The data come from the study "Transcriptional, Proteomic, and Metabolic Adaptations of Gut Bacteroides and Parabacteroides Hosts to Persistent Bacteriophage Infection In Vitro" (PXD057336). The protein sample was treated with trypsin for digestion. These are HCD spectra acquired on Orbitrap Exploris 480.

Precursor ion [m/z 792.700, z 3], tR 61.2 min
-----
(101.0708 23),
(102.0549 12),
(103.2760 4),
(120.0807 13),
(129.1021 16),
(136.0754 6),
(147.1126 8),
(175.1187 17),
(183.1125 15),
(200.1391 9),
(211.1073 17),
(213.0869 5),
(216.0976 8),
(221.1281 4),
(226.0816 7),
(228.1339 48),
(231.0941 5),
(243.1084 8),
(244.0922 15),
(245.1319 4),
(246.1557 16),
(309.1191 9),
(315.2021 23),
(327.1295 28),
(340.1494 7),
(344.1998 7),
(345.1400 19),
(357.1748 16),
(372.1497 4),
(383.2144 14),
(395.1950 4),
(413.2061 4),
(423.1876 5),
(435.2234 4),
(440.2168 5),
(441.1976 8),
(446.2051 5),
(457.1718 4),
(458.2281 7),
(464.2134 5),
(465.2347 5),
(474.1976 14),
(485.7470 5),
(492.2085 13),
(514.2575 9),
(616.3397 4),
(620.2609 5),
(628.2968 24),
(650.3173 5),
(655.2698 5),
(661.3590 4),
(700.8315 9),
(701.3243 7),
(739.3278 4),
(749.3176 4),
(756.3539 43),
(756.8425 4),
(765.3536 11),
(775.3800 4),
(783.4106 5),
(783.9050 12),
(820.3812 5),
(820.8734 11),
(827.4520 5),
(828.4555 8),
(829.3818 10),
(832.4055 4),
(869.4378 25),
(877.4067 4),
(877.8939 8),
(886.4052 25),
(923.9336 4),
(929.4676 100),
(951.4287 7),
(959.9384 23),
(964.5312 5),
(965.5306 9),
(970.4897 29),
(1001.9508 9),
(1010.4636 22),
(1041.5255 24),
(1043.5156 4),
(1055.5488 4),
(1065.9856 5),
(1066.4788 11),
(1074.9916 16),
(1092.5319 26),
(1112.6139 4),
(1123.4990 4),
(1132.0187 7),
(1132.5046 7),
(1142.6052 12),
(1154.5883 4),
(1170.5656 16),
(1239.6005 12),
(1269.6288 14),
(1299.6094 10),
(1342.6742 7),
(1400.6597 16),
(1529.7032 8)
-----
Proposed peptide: LNETFNQETEEATLQNMHAR 99%
Modifications: none; Calculated monoisotopic mass: 2375.0812 Da; Matched intensity: 57%; Cleavages seen: 18 of 19; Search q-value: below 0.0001
Annotated peaks: immonium Q = 101.0708; immonium E = 102.0549; immonium F = 120.0807; y1 = 175.1187; a2 = 200.1391; b2-17 = 211.1073; internal NE-28 = 216.0976; internal NE-18 = 226.0816; b2 = 228.1339; internal NQ = 243.1084; internal NE = 244.0922; y2 = 246.1557; b3-17 = 340.1494; b3 = 357.1748; internal NQE = 372.1497; y3 = 383.2144; y7^2 = 435.2234; b4-18 = 440.2168; b4-17 = 441.1976; b4 = 458.2281; y8^2 = 485.7470; y4 = 514.2575; y5 = 628.2968; y12^2 = 700.8315; b6-18 = 701.3243; y6-17 = 739.3278; y6 = 756.3539; y13-17^2 = 756.8425; y13^2 = 765.3536; y14-18^2 = 820.3812; y14-17^2 = 820.8734; y14^2 = 829.3818; y7 = 869.4378; y15-18^2 = 877.4067; y15-17^2 = 877.8939; y15^2 = 886.4052; y16-17^2 = 951.4287; y16^2 = 959.9384; y8 = 970.4897; y17-17^2 = 1001.9508; y17^2 = 1010.4636; y9 = 1041.5255; y18-17^2 = 1066.4788; y18^2 = 1074.9916; y19-17^2 = 1123.4990; y10 = 1170.5656; y11 = 1299.6094; y12 = 1400.6597; y13 = 1529.7032
Apparently also in the isolation window: ESQFYPTDEQLAR (2+, m/z 792.37): b3 = 345.1400; b4 = 492.2085; y5 = 616.3397; b5 = 655.2698; y8 = 929.4676; y9 = 1092.5319; y10 = 1239.6005